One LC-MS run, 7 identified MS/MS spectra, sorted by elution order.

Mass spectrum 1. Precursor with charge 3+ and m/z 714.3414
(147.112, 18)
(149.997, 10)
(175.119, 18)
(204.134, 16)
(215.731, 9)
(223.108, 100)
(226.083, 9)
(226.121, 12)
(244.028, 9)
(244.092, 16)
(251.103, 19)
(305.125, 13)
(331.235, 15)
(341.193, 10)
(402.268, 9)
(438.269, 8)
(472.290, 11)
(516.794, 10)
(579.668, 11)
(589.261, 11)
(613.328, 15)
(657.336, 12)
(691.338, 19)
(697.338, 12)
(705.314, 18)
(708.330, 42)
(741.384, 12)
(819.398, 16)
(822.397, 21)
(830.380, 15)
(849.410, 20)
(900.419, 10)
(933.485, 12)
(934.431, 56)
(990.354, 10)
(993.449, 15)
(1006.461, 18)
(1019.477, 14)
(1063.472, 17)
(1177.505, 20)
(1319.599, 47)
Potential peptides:
1. KAEGNLQYDKYDPNYHGK selected as M+1 (confidence 99%)
Explained peaks:
(147.112, 18) <y1+>
(149.997, 10) <none>
(175.119, 18) <none>
(204.134, 16) <y2+>
(215.731, 9) <none>
(223.108, 100) <none>
(226.083, 9) <none>
(226.121, 12) <none>
(244.028, 9) <none>
(244.092, 16) <none>
(251.103, 19) <none>
(305.125, 13) <none>
(331.235, 15) <none>
(341.193, 10) <y3+>
(402.268, 9) <none>
(438.269, 8) <none>
(472.290, 11) <none>
(516.794, 10) <none>
(579.668, 11) <none>
(589.261, 11) <none>
(613.328, 15) <b6+>
(657.336, 12) <none>
(691.338, 19) <none>
(697.338, 12) <none>
(705.314, 18) <none>
(708.330, 42) <precursor-NH3+++>
(741.384, 12) <b7+>
(819.398, 16) <none>
(822.397, 21) <none>
(830.380, 15) <y7+>
(849.410, 20) <none>
(900.419, 10) <b15++>
(933.485, 12) <none>
(934.431, 56) <none>
(990.354, 10) <none>
(993.449, 15) <y8+>
(1006.461, 18) <y17++>
(1019.477, 14) <b9+>
(1063.472, 17) <none>
(1177.505, 20) <none>
(1319.599, 47) <none>

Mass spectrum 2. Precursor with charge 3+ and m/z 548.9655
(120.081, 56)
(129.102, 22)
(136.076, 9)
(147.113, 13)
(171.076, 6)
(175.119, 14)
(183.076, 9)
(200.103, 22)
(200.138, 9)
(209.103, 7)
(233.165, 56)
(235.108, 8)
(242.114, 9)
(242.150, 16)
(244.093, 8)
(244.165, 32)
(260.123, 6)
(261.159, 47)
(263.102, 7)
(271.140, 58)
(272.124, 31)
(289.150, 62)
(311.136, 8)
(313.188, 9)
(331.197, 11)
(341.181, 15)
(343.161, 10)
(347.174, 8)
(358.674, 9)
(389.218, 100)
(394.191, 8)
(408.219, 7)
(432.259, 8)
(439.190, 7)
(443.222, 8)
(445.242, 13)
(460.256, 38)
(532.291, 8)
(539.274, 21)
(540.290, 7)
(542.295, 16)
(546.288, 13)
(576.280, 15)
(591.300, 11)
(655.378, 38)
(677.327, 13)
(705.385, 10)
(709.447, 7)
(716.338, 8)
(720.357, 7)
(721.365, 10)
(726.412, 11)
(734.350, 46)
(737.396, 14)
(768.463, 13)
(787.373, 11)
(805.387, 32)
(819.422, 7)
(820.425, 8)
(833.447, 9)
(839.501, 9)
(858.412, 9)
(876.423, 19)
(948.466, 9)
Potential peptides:
1. AKNEVILAAGTMNSPK selected as M+1 (confidence 99%)
Explained peaks:
(120.081, 56) <none>
(129.102, 22) <y1-H2O+>
(136.076, 9) <none>
(147.113, 13) <y1+>
(171.076, 6) <none>
(175.119, 14) <none>
(183.076, 9) <none>
(200.103, 22) <internal AAG>
(200.138, 9) <b2+>
(209.103, 7) <none>
(233.165, 56) <none>
(235.108, 8) <none>
(242.114, 9) <none>
(242.150, 16) <none>
(244.093, 8) <none>
(244.165, 32) <y2+>
(260.123, 6) <none>
(261.159, 47) <none>
(263.102, 7) <none>
(271.140, 58) <none>
(272.124, 31) <none>
(289.150, 62) <none>
(311.136, 8) <none>
(313.188, 9) <y3-H2O+>
(331.197, 11) <y3+>
(341.181, 15) <none>
(343.161, 10) <internal NEV>
(347.174, 8) <none>
(358.674, 9) <y7-H2O++>
(389.218, 100) <none>
(394.191, 8) <y8-H2O++>
(408.219, 7) <none>
(432.259, 8) <none>
(439.190, 7) <none>
(443.222, 8) <b4+>
(445.242, 13) <y4+>
(460.256, 38) <none>
(532.291, 8) <none>
(539.274, 21) <none>
(540.290, 7) <none>
(542.295, 16) <b5+>
(546.288, 13) <none>
(576.280, 15) <y5+>
(591.300, 11) <none>
(655.378, 38) <b6+>
(677.327, 13) <y6+>
(705.385, 10) <none>
(709.447, 7) <none>
(716.338, 8) <y7-H2O+>
(720.357, 7) <none>
(721.365, 10) <none>
(726.412, 11) <none>
(734.350, 46) <y7+>
(737.396, 14) <none>
(768.463, 13) <b7+>
(787.373, 11) <y8-H2O+>
(805.387, 32) <y8+>
(819.422, 7) <none>
(820.425, 8) <none>
(833.447, 9) <none>
(839.501, 9) <b8+>
(858.412, 9) <y9-H2O+>
(876.423, 19) <y9+>
(948.466, 9) <none>

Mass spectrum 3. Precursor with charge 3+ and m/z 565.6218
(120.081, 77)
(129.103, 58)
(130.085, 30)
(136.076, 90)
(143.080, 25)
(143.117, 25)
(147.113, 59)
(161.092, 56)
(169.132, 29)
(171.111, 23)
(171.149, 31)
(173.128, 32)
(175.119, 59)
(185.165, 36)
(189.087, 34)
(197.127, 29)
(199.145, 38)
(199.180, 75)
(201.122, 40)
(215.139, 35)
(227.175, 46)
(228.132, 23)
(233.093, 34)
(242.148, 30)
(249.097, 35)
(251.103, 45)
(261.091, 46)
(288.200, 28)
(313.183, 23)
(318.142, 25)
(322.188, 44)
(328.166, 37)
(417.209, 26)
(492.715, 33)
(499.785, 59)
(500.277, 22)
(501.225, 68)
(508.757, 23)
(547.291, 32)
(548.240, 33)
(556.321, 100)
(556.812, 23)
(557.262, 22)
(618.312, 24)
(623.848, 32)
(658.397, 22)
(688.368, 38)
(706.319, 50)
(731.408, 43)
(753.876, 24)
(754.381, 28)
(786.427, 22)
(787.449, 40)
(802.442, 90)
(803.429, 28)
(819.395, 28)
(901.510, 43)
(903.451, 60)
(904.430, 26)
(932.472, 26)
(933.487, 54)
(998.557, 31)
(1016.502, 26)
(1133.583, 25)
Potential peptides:
1. TSMELTVDETKDVVK (confidence 95%)
Explained peaks:
(120.081, 77) <none>
(129.103, 58) <y1-H2O+>
(130.085, 30) <y1-NH3+>
(136.076, 90) <none>
(143.080, 25) <none>
(143.117, 25) <none>
(147.113, 59) <y1+>
(161.092, 56) <a2+>
(169.132, 29) <none>
(171.111, 23) <none>
(171.149, 31) <none>
(173.128, 32) <y3++>
(175.119, 59) <none>
(185.165, 36) <none>
(189.087, 34) <b2+>
(197.127, 29) <none>
(199.145, 38) <none>
(199.180, 75) <none>
(201.122, 40) <none>
(215.139, 35) <none>
(227.175, 46) <none>
(228.132, 23) <none>
(233.093, 34) <none>
(242.148, 30) <none>
(249.097, 35) <none>
(251.103, 45) <none>
(261.091, 46) <none>
(288.200, 28) <none>
(313.183, 23) <none>
(318.142, 25) <none>
(322.188, 44) <none>
(328.166, 37) <none>
(417.209, 26) <none>
(492.715, 33) <none>
(499.785, 59) <none>
(500.277, 22) <none>
(501.225, 68) <none>
(508.757, 23) <none>
(547.291, 32) <none>
(548.240, 33) <none>
(556.321, 100) <none>
(556.812, 23) <none>
(557.262, 22) <none>
(618.312, 24) <none>
(623.848, 32) <y11++>
(658.397, 22) <none>
(688.368, 38) <y12++>
(706.319, 50) <none>
(731.408, 43) <none>
(753.876, 24) <none>
(754.381, 28) <none>
(786.427, 22) <none>
(787.449, 40) <none>
(802.442, 90) <none>
(803.429, 28) <none>
(819.395, 28) <none>
(901.510, 43) <none>
(903.451, 60) <none>
(904.430, 26) <none>
(932.472, 26) <none>
(933.487, 54) <y8+>
(998.557, 31) <none>
(1016.502, 26) <none>
(1133.583, 25) <none>

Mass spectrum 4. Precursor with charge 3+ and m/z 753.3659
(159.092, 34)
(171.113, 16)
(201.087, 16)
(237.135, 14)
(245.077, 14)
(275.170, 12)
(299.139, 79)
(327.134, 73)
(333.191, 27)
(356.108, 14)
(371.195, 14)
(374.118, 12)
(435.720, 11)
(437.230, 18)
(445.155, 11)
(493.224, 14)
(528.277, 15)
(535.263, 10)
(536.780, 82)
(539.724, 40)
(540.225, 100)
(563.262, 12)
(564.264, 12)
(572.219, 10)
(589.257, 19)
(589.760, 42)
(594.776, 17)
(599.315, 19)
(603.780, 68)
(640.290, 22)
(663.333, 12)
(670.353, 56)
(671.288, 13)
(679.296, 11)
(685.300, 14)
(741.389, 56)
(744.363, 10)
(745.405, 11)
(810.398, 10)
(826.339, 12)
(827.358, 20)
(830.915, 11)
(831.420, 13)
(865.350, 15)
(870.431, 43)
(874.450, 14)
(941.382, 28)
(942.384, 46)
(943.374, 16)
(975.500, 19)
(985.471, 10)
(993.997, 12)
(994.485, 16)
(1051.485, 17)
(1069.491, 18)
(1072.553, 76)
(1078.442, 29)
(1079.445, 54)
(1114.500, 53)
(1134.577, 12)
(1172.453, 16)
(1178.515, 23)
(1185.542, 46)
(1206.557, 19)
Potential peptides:
1. RELEAAAEEDAPTEEDLIQK selected as M+1 (confidence 99%)
Explained peaks:
(159.092, 34) <none>
(171.113, 16) <none>
(201.087, 16) <none>
(237.135, 14) <none>
(245.077, 14) <none>
(275.170, 12) <y2+>
(299.139, 79) <none>
(327.134, 73) <none>
(333.191, 27) <none>
(356.108, 14) <internal EED-H2O>
(371.195, 14) <b7++>
(374.118, 12) <internal EED>
(435.720, 11) <b8++>
(437.230, 18) <none>
(445.155, 11) <internal AEED>
(493.224, 14) <none>
(528.277, 15) <b4+>
(535.263, 10) <none>
(536.780, 82) <y9++>
(539.724, 40) <none>
(540.225, 100) <none>
(563.262, 12) <none>
(564.264, 12) <none>
(572.219, 10) <internal PTEED>
(589.257, 19) <none>
(589.760, 42) <none>
(594.776, 17) <none>
(599.315, 19) <b5+>
(603.780, 68) <none>
(640.290, 22) <none>
(663.333, 12) <none>
(670.353, 56) <b6+>
(671.288, 13) <none>
(679.296, 11) <none>
(685.300, 14) <internal PTEEDL>
(741.389, 56) <b7+>
(744.363, 10) <none>
(745.405, 11) <y6+>
(810.398, 10) <none>
(826.339, 12) <none>
(827.358, 20) <none>
(830.915, 11) <none>
(831.420, 13) <none>
(865.350, 15) <none>
(870.431, 43) <b8+>
(874.450, 14) <y7+>
(941.382, 28) <none>
(942.384, 46) <none>
(943.374, 16) <none>
(975.500, 19) <y8+>
(985.471, 10) <none>
(993.997, 12) <none>
(994.485, 16) <none>
(1051.485, 17) <none>
(1069.491, 18) <none>
(1072.553, 76) <y9+>
(1078.442, 29) <none>
(1079.445, 54) <none>
(1114.500, 53) <b10+>
(1134.577, 12) <none>
(1172.453, 16) <none>
(1178.515, 23) <none>
(1185.542, 46) <b11+>
(1206.557, 19) <none>

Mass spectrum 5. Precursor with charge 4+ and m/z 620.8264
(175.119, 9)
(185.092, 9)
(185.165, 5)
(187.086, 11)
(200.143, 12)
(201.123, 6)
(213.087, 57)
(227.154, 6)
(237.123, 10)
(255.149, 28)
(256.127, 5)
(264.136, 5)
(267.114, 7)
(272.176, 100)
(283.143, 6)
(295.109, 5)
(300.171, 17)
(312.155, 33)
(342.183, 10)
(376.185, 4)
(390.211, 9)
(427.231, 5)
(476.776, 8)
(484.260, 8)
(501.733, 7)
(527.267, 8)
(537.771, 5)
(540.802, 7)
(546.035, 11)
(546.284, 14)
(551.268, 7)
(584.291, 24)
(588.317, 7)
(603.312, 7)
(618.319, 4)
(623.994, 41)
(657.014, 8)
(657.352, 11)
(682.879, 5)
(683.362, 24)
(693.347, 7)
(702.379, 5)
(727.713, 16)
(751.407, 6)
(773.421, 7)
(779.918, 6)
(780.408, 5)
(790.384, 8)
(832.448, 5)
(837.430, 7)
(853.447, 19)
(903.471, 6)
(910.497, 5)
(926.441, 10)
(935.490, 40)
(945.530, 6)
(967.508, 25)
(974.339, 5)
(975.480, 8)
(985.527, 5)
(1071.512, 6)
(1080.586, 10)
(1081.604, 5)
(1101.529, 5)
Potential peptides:
1. WIPDVPVDGHGAGVIGGGIVGHGSAR (confidence 99%)
Explained peaks:
(175.119, 9) <y1+>
(185.092, 9) <internal PD-CO>
(185.165, 5) <none>
(187.086, 11) <none>
(200.143, 12) <none>
(201.123, 6) <none>
(213.087, 57) <internal PD>
(227.154, 6) <none>
(237.123, 10) <none>
(255.149, 28) <none>
(256.127, 5) <none>
(264.136, 5) <y5++>
(267.114, 7) <none>
(272.176, 100) <a2+>
(283.143, 6) <none>
(295.109, 5) <none>
(300.171, 17) <b2+>
(312.155, 33) <internal PDV>
(342.183, 10) <y7++>
(376.185, 4) <none>
(390.211, 9) <y4+>
(427.231, 5) <y9++>
(476.776, 8) <none>
(484.260, 8) <y11++>
(501.733, 7) <none>
(527.267, 8) <y5+>
(537.771, 5) <none>
(540.802, 7) <y12++>
(546.035, 11) <y24++++>
(546.284, 14) <y24++++ iso1>
(551.268, 7) <none>
(584.291, 24) <y6+>
(588.317, 7) <none>
(603.312, 7) <none>
(618.319, 4) <none>
(623.994, 41) <y21+++>
(657.014, 8) <y22+++>
(657.352, 11) <y22+++ iso1>
(682.879, 5) <y16++>
(683.362, 24) <y7+>
(693.347, 7) <none>
(702.379, 5) <none>
(727.713, 16) <y24+++>
(751.407, 6) <y17++>
(773.421, 7) <none>
(779.918, 6) <y18++>
(780.408, 5) <none>
(790.384, 8) <none>
(832.448, 5) <none>
(837.430, 7) <y19++>
(853.447, 19) <y9+>
(903.471, 6) <none>
(910.497, 5) <y10+>
(926.441, 10) <none>
(935.490, 40) <y21++>
(945.530, 6) <none>
(967.508, 25) <y11+>
(974.339, 5) <none>
(975.480, 8) <none>
(985.527, 5) <none>
(1071.512, 6) <none>
(1080.586, 10) <y12+>
(1081.604, 5) <none>
(1101.529, 5) <none>

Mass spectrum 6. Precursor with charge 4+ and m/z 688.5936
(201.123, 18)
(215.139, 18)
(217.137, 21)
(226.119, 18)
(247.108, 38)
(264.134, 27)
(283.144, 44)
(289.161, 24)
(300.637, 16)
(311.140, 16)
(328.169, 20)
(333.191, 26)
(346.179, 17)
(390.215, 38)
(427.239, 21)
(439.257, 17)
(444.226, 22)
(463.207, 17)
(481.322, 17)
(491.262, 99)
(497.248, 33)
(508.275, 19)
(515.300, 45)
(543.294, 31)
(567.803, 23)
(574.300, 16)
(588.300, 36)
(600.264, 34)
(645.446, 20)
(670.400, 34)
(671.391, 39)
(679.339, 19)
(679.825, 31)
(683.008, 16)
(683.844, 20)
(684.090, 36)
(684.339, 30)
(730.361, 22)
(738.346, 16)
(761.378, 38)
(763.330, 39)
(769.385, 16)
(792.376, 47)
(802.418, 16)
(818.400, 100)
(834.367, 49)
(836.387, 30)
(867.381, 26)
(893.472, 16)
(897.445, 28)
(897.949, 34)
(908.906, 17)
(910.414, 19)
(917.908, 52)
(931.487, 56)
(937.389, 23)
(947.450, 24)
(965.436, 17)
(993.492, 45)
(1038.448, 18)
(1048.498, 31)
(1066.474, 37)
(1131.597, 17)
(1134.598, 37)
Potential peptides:
1. QYASLTGVHPLPQYFTLAYHQC(cam)R selected as M+1 (confidence 90%)
Explained peaks:
(201.123, 18) <none>
(215.139, 18) <none>
(217.137, 21) <none>
(226.119, 18) <none>
(247.108, 38) <none>
(264.134, 27) <a2+>
(283.144, 44) <none>
(289.161, 24) <none>
(300.637, 16) <y4++>
(311.140, 16) <none>
(328.169, 20) <none>
(333.191, 26) <none>
(346.179, 17) <none>
(390.215, 38) <none>
(427.239, 21) <none>
(439.257, 17) <none>
(444.226, 22) <none>
(463.207, 17) <y3+>
(481.322, 17) <none>
(491.262, 99) <none>
(497.248, 33) <none>
(508.275, 19) <none>
(515.300, 45) <none>
(543.294, 31) <none>
(567.803, 23) <none>
(574.300, 16) <none>
(588.300, 36) <none>
(600.264, 34) <y4+>
(645.446, 20) <none>
(670.400, 34) <none>
(671.391, 39) <none>
(679.339, 19) <none>
(679.825, 31) <y10++>
(683.008, 16) <none>
(683.844, 20) <precursor-H2O++++>
(684.090, 36) <precursor-NH3++++>
(684.339, 30) <precursor-NH3++++ iso1>
(730.361, 22) <none>
(738.346, 16) <none>
(761.378, 38) <none>
(763.330, 39) <y5+>
(769.385, 16) <none>
(792.376, 47) <y12++>
(802.418, 16) <none>
(818.400, 100) <none>
(834.367, 49) <y6+>
(836.387, 30) <none>
(867.381, 26) <none>
(893.472, 16) <none>
(897.445, 28) <y14++>
(897.949, 34) <y14++ iso1>
(908.906, 17) <none>
(910.414, 19) <none>
(917.908, 52) <none>
(931.487, 56) <none>
(937.389, 23) <none>
(947.450, 24) <y7+>
(965.436, 17) <none>
(993.492, 45) <none>
(1038.448, 18) <none>
(1048.498, 31) <y8+>
(1066.474, 37) <none>
(1131.597, 17) <none>
(1134.598, 37) <none>

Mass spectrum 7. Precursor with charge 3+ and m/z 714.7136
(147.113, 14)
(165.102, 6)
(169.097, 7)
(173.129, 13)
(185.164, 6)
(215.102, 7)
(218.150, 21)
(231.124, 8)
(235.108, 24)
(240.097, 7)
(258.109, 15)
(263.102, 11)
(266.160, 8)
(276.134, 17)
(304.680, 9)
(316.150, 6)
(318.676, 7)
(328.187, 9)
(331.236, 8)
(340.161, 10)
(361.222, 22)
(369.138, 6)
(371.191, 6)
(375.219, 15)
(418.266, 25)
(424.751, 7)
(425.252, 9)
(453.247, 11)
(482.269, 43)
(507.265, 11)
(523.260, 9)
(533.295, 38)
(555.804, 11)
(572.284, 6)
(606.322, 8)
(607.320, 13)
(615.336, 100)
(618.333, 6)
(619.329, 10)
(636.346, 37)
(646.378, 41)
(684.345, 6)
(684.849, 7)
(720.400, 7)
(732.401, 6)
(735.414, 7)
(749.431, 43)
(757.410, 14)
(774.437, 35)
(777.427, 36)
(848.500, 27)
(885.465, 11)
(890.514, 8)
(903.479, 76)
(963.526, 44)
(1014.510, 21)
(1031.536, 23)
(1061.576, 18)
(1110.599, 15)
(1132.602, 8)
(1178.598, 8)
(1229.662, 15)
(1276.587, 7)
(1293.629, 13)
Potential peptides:
1. KHQEIIVDFQEQIDSLAK selected as M+1 (confidence 99%)
Explained peaks:
(147.113, 14) <y1+>
(165.102, 6) <none>
(169.097, 7) <none>
(173.129, 13) <none>
(185.164, 6) <none>
(215.102, 7) <internal VD>
(218.150, 21) <y2+>
(231.124, 8) <none>
(235.108, 24) <internal DF-CO>
(240.097, 7) <internal QE-H2O>
(258.109, 15) <internal QE>
(263.102, 11) <internal DF>
(266.160, 8) <b2+>
(276.134, 17) <internal FQ>
(304.680, 9) <none>
(316.150, 6) <internal IDS>
(318.676, 7) <b5++>
(328.187, 9) <internal IVD>
(331.236, 8) <y3+>
(340.161, 10) <none>
(361.222, 22) <none>
(369.138, 6) <none>
(371.191, 6) <internal QEI>
(375.219, 15) <b6++>
(418.266, 25) <y4+>
(424.751, 7) <b7++>
(425.252, 9) <b7++ iso1>
(453.247, 11) <none>
(482.269, 43) <b8++>
(507.265, 11) <y9-H2O++>
(523.260, 9) <b4+>
(533.295, 38) <y5+>
(555.804, 11) <b9++>
(572.284, 6) <none>
(606.322, 8) <none>
(607.320, 13) <none>
(615.336, 100) <none>
(618.333, 6) <b5-H2O+>
(619.329, 10) <none>
(636.346, 37) <b5+>
(646.378, 41) <y6+>
(684.345, 6) <b11++>
(684.849, 7) <b11++ iso1>
(720.400, 7) <none>
(732.401, 6) <b6-NH3+>
(735.414, 7) <none>
(749.431, 43) <b6+>
(757.410, 14) <y7-NH3+>
(774.437, 35) <y7+>
(777.427, 36) <none>
(848.500, 27) <b7+>
(885.465, 11) <y8-H2O+>
(890.514, 8) <none>
(903.479, 76) <y8+>
(963.526, 44) <b8+>
(1014.510, 21) <y9-NH3+>
(1031.536, 23) <y9+>
(1061.576, 18) <none>
(1110.599, 15) <b9+>
(1132.602, 8) <none>
(1178.598, 8) <y10+>
(1229.662, 15) <none>
(1276.587, 7) <none>
(1293.629, 13) <y11+>

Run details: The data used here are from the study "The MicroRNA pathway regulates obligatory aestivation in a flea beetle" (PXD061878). Sample: Psylliodes chrysocephalus. Sample details: material: whole body, adult females (pool of 4). The proteins underwent trypsin digestion. The peptide ions were fragmented by HCD; the mass spectrometer was Q Exactive.